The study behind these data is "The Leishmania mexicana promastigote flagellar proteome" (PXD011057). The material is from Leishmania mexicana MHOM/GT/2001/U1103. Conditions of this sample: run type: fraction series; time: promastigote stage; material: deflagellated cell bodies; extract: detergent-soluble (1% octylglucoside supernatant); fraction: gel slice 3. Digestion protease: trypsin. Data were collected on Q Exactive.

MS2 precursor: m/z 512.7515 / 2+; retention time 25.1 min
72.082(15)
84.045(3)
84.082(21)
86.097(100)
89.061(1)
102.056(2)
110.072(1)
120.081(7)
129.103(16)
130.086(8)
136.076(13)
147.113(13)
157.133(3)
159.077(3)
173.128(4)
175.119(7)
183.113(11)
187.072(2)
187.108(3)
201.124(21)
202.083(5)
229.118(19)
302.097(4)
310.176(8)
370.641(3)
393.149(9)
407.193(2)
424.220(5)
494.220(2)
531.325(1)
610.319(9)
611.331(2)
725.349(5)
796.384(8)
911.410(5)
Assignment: LDADVSNYK
Confidence: very strong, 99%
PTMs: none; Chemical formula: C44H69N11O17; Precursor error: +1.1 ppm; Share of listed intensity explained: 84%; Taxon: Leishmania mexicana
Peak identities:
ion	m/z
immonium V	72.082
immonium K-NH3	84.082
immonium L/I	86.097
y1-H2O	129.103
y1-NH3	130.086
immonium Y	136.076
y1	147.113
internal DA-CO	159.077
internal DA	187.072
internal VS	187.108
a2	201.124
internal SN	202.083
b2	229.118
internal DAD	302.097
y2	310.176
y3-NH3	407.193
y3	424.220
y4-NH3	494.220
y5	610.319
y6	725.349
y7	796.384
y8	911.410